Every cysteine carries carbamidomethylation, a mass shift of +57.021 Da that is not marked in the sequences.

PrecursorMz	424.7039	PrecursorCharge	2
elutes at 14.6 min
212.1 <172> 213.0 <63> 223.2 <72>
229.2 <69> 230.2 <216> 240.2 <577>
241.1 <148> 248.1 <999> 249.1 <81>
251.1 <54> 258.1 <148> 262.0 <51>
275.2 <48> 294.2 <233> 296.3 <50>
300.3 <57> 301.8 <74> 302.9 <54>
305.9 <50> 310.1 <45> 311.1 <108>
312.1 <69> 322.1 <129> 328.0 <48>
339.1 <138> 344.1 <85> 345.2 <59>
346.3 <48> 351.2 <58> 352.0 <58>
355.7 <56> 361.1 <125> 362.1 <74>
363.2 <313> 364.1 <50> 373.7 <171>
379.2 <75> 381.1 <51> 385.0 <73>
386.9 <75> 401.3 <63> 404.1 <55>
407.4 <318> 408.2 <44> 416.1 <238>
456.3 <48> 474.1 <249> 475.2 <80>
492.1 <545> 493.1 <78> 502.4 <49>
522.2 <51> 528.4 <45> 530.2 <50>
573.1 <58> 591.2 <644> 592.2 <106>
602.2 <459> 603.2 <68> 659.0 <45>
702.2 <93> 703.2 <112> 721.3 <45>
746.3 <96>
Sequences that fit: {"EQVEDTK": "99%"}
Molecular formula: C34H57N9O16; Theoretical neutral mass: 847.3923 Da; Error: +1.1 ppm; Share of listed intensity explained: 38%; Backbone bonds with an ion: 5 of 6; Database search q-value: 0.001; Protein match: Negative regulator of genetic competence ClpC/MecB (clpC, P37571); Residues: 451-457; Precursor neutral mass: 847.393 Da; Order not fixed by the main ion series: E1-Q2
Assignments:
248.1 y2
591.2 y5
492.1 y4
363.2 y3
474.1 y4-H2O
258.1 b2
339.1 b3-H2O
592.2 y5 13C
702.2 b6
493.1 y4 13C
364.1 y3 13C

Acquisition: The sample material stems from Bacillus subtilis subsp. subtilis NCIB 3610 = ATCC 6051 = DSM 10. Sample details: strain: NCIB 3610; material: pellicle biofilm cells; time: 28 h. Proteolytic enzyme: trypsin. These are HCD spectra. MS2 resolution: low (0.5 m/z tolerance).